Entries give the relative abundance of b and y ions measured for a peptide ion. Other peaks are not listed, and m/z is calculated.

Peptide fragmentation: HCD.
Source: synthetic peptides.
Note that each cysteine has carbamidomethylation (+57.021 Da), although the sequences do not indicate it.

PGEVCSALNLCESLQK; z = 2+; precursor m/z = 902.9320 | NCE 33
[147.113,37%] = y1;
[155.081,14%] = b2;
[284.124,100%] = b3;
[383.193,14%] = b4;
[388.255,21%] = y3;
[475.287,64%] = y4;
[496.247,42%] = y8^2;
[1104.572,24%] = y9;
[1530.693,16%] = b14

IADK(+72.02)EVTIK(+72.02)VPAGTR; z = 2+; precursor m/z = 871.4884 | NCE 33
[175.119,51%] = y1;
[300.155,4%] = b3;
[500.271,4%] = b4;
[501.278,45%] = y5;
[600.346,5%] = y6;
[629.314,8%] = b5;
[800.462,26%] = y7;
[913.547,19%] = y8;
[1014.594,100%] = y9;
[1113.663,30%] = y10;
[1242.705,18%] = y11

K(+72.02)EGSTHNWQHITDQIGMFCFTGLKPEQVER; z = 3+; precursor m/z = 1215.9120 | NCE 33
[175.119,33%] = y1;
[330.166,9%] = b2;
[387.187,10%] = b3;
[531.289,14%] = y4;
[639.286,15%] = b10^2;
[712.326,15%] = b6;
[746.352,9%] = b12^2;
[757.384,100%] = y6;
[803.866,24%] = b13^2;
[826.369,14%] = b7;
[867.895,30%] = b14^2;
[885.479,25%] = y7;
[952.948,17%] = b16^2;
[998.563,9%] = y8;
[1012.448,17%] = b8;
[1055.584,31%] = y9;
[1140.507,10%] = b9;
[1156.632,33%] = y10;
[1277.566,13%] = b10;
[1303.700,15%] = y11

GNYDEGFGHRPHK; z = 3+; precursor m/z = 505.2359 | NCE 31
[147.113,30%] = y1;
[172.072,94%] = b2;
[269.166,1%] = y4^2;
[284.172,6%] = y2;
[335.135,6%] = b3;
[337.696,8%] = y5^2;
[366.207,27%] = y6^2;
[381.224,31%] = y3;
[439.741,18%] = y7^2;
[450.162,1%] = b4;
[468.252,96%] = y8^2;
[532.773,100%] = y9^2;
[537.326,15%] = y4;
[579.205,1%] = b5;
[590.286,100%] = y10^2;
[671.818,77%] = y11^2;
[674.385,14%] = y5;
[728.839,1%] = y12^2;
[731.406,31%] = y6;
[878.474,5%] = y7;
[935.496,4%] = y8;
[1064.538,1%] = y9

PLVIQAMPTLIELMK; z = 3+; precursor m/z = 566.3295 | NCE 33
[147.113,16%] = y1;
[211.144,32%] = b2;
[278.153,12%] = y2;
[310.213,48%] = b3;
[391.237,9%] = y3;
[423.297,26%] = b4;
[472.778,28%] = y8^2;
[520.280,17%] = y4;
[551.355,40%] = b5;
[622.392,67%] = b6;
[633.364,28%] = y5;
[746.448,30%] = y6;
[753.433,6%] = b7;
[847.496,31%] = y7;
[944.549,100%] = y8

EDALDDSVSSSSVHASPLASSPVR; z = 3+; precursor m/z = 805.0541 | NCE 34
[175.119,31%] = y1;
[245.077,62%] = b2;
[316.114,69%] = b3;
[371.240,10%] = y3;
[429.198,5%] = b4;
[458.272,8%] = y4;
[545.304,10%] = y5;
[561.307,25%] = y11^2;
[616.341,11%] = y6;
[654.357,9%] = y13^2;
[697.873,10%] = y14^2;
[741.389,16%] = y15^2;
[784.905,65%] = y16^2;
[826.478,75%] = y8;
[834.439,24%] = y17^2;
[877.955,29%] = y18^2;
[913.510,87%] = y9;
[935.469,28%] = y19^2;
[984.547,76%] = y10;
[992.982,65%] = y20^2;
[1049.524,18%] = y21^2;
[1085.043,6%] = y22^2;
[1121.606,100%] = y11;
[1220.675,16%] = y12;
[1307.707,18%] = y13;
[1394.739,13%] = y14;
[1481.771,10%] = y15;
[1568.803,17%] = y16

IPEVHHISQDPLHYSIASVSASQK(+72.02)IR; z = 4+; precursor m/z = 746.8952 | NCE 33
[175.119,22%] = y1;
[211.144,3%] = b2;
[288.203,17%] = y2;
[308.692,2%] = y4^2;
[340.187,4%] = b3;
[352.208,7%] = y5^2;
[357.190,3%] = b6^2;
[387.727,3%] = y6^2;
[413.732,3%] = b7^2;
[439.255,2%] = b4;
[488.319,30%] = y3;
[501.928,3%] = b13^3;
[556.283,3%] = b14^3;
[576.314,8%] = b5;
[578.791,6%] = b10^2;
[585.293,11%] = b15^3;
[616.378,32%] = y4;
[622.988,3%] = b16^3;
[627.317,4%] = b11^2;
[646.667,5%] = b17^3;
[675.678,3%] = b18^3;
[683.859,2%] = b12^2;
[703.410,75%] = y5;
[713.373,13%] = b6;
[752.389,16%] = b13^2;
[774.447,50%] = y6;
[826.457,8%] = b7;
[833.920,9%] = b14^2;
[861.479,100%] = y7;
[877.436,21%] = b15^2;
[925.479,15%] = y24^3;
[933.979,10%] = b16^2;
[960.547,8%] = y8;
[969.497,25%] = b17^2;
[1013.013,17%] = b18^2;
[1047.579,13%] = y9;
[1118.616,8%] = y10;
[1156.575,20%] = b10;
[1253.627,4%] = b11;
[1318.733,7%] = y12;
[1366.711,8%] = b12

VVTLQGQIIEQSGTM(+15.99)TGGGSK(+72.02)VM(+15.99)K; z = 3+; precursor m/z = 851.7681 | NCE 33
[147.113,22%] = y1;
[199.144,69%] = b2;
[294.148,53%] = y2;
[300.192,55%] = b3;
[393.217,29%] = y3;
[413.276,11%] = b4;
[541.334,13%] = b5;
[550.260,11%] = y10^2;
[593.333,14%] = y4;
[680.365,9%] = y5;
[726.414,27%] = b7;
[737.386,18%] = y6;
[794.408,33%] = y7;
[839.499,32%] = b8;
[851.429,100%] = y8;
[952.477,67%] = y9;
[952.583,10%] = b9;
[1081.625,6%] = b10;
[1099.512,23%] = y10;
[1200.560,11%] = y11;
[1257.581,12%] = y12;
[1344.613,14%] = y13;
[1472.672,6%] = y14

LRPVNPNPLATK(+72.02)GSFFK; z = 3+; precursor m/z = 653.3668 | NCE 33
[147.113,7%] = y1;
[270.192,10%] = b2;
[290.682,7%] = b5^2;
[294.181,8%] = y2;
[339.208,7%] = b6^2;
[393.213,1%] = y6^2;
[396.230,18%] = b7^2;
[441.250,5%] = y3;
[443.737,2%] = y7^2;
[444.756,10%] = b8^2;
[466.314,12%] = b4;
[479.256,1%] = y8^2;
[501.298,1%] = b9^2;
[528.282,6%] = y4;
[536.817,1%] = b10^2;
[580.357,100%] = b5;
[584.324,10%] = y10^2;
[585.303,21%] = y5;
[677.409,2%] = b6;
[785.419,15%] = y6;
[791.452,71%] = b7;
[886.467,25%] = y7;
[957.504,53%] = y8;
[1001.589,2%] = b9;
[1070.588,14%] = y9;
[1072.626,4%] = b10;
[1167.641,46%] = y10;
[1173.674,3%] = b11;
[1281.684,1%] = y11;
[1378.737,1%] = y12

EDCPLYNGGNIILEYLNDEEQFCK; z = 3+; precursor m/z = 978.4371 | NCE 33
[147.113,36%] = y1;
[245.077,15%] = b2;
[307.143,56%] = y2;
[405.107,31%] = b3;
[454.212,60%] = y3;
[582.270,34%] = y4;
[615.244,23%] = b5;
[711.313,26%] = y5;
[778.308,22%] = b6;
[840.356,23%] = y6;
[955.383,31%] = y7;
[1069.426,100%] = y8;
[1120.436,36%] = b10;
[1182.510,47%] = y9;
[1233.521,31%] = b11;
[1345.573,46%] = y10;
[1474.615,37%] = y11;
[1587.700,36%] = y12;
[1588.731,30%] = b14

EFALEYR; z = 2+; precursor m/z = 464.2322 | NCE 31
[175.119,40%] = y1;
[277.118,10%] = b2;
[290.658,2%] = y4^2;
[326.177,1%] = y5^2;
[338.182,71%] = y2;
[348.155,6%] = b3;
[399.711,1%] = y6^2;
[467.225,100%] = y3;
[580.309,56%] = y4;
[651.346,97%] = y5;
[753.345,1%] = b6;
[798.414,5%] = y6

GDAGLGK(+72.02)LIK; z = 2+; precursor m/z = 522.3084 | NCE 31
[147.113,46%] = y1;
[173.056,36%] = b2;
[244.093,18%] = b3;
[260.197,21%] = y2;
[301.114,20%] = b4;
[372.255,13%] = y6^2;
[373.281,15%] = y3;
[400.766,2%] = y7^2;
[414.198,7%] = b5;
[436.284,3%] = y8^2;
[449.256,1%] = b9^2;
[471.220,1%] = b6;
[573.397,7%] = y4;
[630.419,100%] = y5;
[671.336,2%] = b7;
[743.503,23%] = y6;
[784.420,2%] = b8;
[800.524,62%] = y7;
[871.561,25%] = y8;
[897.504,2%] = b9

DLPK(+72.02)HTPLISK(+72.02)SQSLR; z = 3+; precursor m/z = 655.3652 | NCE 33
[175.119,23%] = y1;
[229.118,21%] = b2;
[288.203,6%] = y2;
[295.666,3%] = y5^2;
[375.235,10%] = y3;
[395.725,6%] = y6^2;
[431.227,7%] = b7^2;
[439.241,6%] = y7^2;
[487.769,3%] = b8^2;
[503.294,12%] = y4;
[544.311,3%] = b9^2;
[590.326,66%] = y5;
[663.346,4%] = b5;
[719.904,4%] = y12^2;
[764.394,18%] = b6;
[790.442,29%] = y6;
[868.489,20%] = y14^2;
[877.474,100%] = y7;
[974.531,24%] = b8;
[990.558,35%] = y8;
[1087.615,6%] = b9;
[1103.642,3%] = y9;
[1174.647,4%] = b10;
[1200.695,35%] = y10;
[1301.742,10%] = y11;
[1438.801,7%] = y12

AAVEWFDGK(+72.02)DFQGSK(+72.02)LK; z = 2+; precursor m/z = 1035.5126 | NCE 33
[143.081,20%] = b2;
[147.113,11%] = y1;
[242.150,65%] = b3;
[260.197,17%] = y2;
[371.193,50%] = b4;
[460.313,32%] = y3;
[547.345,26%] = y4;
[557.272,24%] = b5;
[604.366,87%] = y5;
[704.340,10%] = b6;
[732.425,30%] = y6;
[757.380,4%] = y12^2;
[876.389,2%] = b8;
[879.493,61%] = y7;
[994.520,72%] = y8;
[1076.505,3%] = b9;
[1191.532,3%] = b10;
[1194.636,21%] = y9;
[1251.658,89%] = y10;
[1366.685,100%] = y11;
[1513.753,77%] = y12;
[1699.833,25%] = y13;
[1810.828,3%] = b15;
[1828.875,7%] = y14